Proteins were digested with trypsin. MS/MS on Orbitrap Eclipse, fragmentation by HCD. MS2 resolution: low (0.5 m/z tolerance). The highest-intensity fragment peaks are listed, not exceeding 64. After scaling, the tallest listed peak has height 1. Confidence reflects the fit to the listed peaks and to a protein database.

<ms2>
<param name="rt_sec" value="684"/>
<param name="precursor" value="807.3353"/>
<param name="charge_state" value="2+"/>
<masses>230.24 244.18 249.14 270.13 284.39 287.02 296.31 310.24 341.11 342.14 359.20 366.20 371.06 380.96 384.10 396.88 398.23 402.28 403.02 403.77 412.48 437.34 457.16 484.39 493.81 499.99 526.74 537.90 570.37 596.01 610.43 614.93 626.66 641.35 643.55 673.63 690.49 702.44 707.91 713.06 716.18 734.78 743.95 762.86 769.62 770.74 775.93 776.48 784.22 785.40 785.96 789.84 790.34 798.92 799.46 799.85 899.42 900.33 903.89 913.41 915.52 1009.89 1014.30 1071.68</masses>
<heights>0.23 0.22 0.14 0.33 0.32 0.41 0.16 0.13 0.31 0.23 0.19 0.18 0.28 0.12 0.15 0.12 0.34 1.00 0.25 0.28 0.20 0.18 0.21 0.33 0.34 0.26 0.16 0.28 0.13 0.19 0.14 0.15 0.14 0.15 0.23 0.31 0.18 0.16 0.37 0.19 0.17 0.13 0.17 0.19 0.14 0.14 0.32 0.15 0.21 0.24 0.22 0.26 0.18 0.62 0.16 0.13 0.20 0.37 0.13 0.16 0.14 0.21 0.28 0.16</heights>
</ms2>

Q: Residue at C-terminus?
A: K = lysine.

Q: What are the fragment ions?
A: y2 at 284.39; y3 at 341.11; y8 at 784.22; y9 at 899.42; y10 at 1014.30; b3 at 270.13; b4 at 398.23

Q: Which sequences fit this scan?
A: GPDQTTDDADDAAGHK (secure)

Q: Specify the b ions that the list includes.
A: b3 and b4.